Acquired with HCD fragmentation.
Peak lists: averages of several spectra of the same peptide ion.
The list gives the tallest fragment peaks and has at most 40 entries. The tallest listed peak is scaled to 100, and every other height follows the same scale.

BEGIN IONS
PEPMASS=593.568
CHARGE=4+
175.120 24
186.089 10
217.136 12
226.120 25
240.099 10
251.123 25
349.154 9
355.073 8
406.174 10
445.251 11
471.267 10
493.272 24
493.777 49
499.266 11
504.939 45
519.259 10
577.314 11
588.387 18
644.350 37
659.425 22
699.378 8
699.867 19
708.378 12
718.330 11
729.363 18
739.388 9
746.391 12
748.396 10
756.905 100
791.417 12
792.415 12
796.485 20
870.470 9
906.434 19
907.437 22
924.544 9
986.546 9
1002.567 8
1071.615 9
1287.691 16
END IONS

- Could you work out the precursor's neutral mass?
  2370.243 Da, found by subtracting 1.00728 from the m/z and multiplying the difference by 4.

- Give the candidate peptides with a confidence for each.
  NAYGILGGIPQSEFQHATIAKR - confident, 99%

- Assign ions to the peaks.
  - 175.12: y1
- 186.09: b2
- 226.12: int. PQ
- 349.15: b3
- 406.17: b4
- 504.94: y13+++
- 519.26: b5
- 588.39: y5
- 644.35: y11++
- 659.43: y6
- 699.38: y12-H2O++
- 699.87: y12-NH3++
- 708.38: y12++
- 729.36: b8-NH3
- 746.39: b8
- 748.40: y13-NH3++
- 756.91: y13++
- 796.49: y7
- 870.47: y16++
- 924.54: y8
- 1071.62: y9
- 1287.69: y11

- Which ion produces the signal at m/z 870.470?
  The ion y16++ gives the peak at m/z 870.470; it corresponds to the last 16 residues (GGIPQSEFQHATIAKR), charge 2+.

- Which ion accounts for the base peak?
  Ion y13++ is the peak at m/z 756.905: the last 13 residues (PQSEFQHATIAKR), charge 2+.

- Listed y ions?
  y1, y5, y6, y7, y8, y9, y11, y12, y13 and y16.